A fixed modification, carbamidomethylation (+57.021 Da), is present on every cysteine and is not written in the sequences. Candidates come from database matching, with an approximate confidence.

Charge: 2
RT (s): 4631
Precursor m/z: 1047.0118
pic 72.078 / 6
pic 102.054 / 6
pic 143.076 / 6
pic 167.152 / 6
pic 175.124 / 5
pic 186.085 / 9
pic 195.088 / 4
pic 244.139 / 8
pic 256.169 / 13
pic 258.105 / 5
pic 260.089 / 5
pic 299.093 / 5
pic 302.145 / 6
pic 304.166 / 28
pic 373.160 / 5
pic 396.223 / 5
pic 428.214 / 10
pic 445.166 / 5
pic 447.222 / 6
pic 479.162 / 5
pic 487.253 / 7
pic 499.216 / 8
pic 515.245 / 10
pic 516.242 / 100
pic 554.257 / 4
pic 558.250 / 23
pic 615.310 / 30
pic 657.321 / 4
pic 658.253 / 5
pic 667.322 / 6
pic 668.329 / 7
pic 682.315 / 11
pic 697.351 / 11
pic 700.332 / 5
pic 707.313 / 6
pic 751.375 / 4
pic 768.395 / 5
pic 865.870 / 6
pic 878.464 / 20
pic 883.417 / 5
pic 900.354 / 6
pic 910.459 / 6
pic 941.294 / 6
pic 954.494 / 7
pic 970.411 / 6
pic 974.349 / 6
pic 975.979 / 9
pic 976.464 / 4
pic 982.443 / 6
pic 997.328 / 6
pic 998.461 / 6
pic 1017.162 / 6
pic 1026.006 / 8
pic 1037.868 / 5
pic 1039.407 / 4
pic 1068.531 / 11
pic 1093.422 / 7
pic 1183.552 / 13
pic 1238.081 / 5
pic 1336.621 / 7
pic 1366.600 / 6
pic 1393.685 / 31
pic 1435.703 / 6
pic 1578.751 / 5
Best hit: (carb)-VLDGSGQPIDGGPEIVPDER
Confidence: 80%
Neutral mass: 2092.009 Da
Interpreted peaks: immonium V 72.078, immonium E 102.054, b2 256.169, internal DGS 260.089, y2 304.166, internal GQPI 396.223, b4 428.214, a5 487.253, y4-17 499.216, b5 515.245, y4 516.242, b6-18 554.257, y5 615.310, b7-18 682.315, y13^2 697.351, b7 700.332, b9 910.459, y8 954.494, y19^2 975.979, y10 1068.531, y11 1183.552, y13 1393.685, y15 1578.751

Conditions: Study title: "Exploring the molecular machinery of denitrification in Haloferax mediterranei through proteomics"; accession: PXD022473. Species of origin: Haloferax mediterranei ATCC 33500. Sample conditions: strain: R-4 (ATCC 33500); material: membrane fraction (detergent micelles); genotype: wild type; treatment: anaerobic with 50 mM nitrate (denitrifying); time: 6 days anaerobic incubation; medium: 20% salt water with 0.5% yeast extract; extract: Triton X-100 solubilised membrane proteins; method: reversed-phase peptide LC, positive ESI QTOF, Auto MS/MS. The digesting enzyme was trypsin. Fragmentation by CID.